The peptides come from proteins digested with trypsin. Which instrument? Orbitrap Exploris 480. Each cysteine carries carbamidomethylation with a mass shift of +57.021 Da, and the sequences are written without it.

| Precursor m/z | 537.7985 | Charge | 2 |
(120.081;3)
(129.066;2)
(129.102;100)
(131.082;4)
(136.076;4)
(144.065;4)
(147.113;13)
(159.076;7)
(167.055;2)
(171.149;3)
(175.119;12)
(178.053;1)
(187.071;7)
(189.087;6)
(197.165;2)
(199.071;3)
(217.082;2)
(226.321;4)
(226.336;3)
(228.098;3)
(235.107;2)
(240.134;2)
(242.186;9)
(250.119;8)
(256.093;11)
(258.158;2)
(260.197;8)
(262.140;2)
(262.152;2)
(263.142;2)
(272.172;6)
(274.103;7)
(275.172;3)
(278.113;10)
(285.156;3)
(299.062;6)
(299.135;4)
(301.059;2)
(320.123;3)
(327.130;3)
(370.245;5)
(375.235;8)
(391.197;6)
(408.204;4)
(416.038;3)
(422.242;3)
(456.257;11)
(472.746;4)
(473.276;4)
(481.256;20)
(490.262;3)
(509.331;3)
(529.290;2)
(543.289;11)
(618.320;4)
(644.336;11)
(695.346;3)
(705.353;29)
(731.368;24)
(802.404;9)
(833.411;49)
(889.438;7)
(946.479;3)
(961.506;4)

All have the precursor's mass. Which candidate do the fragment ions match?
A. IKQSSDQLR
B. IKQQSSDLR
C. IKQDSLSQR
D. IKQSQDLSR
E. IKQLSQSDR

D. Matched ions (b and y): 8 for A, 8 for B, 7 for C, 11 for D and 7 for E.

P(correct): 99%
Peaks accounted for: 833.411 y7; 705.353 y6; 481.256 y8^2; 175.119 y1; 242.186 b2; 375.235 y3; 370.245 b3; 408.204 y7-H2O^2; 618.320 y5; 472.746 y8-NH3^2; 961.506 y8; 490.262 y4; 529.290 prec-NH3^2; 262.152 y2
Apparently also in the isolation window: ADSASTSPSPR [z=2] - 187.071 b2; 272.172 y2; 274.103 b3; 456.257 y4; 543.289 y5; 644.336 y6; 731.368 y7; 802.404 y8; 889.438 y9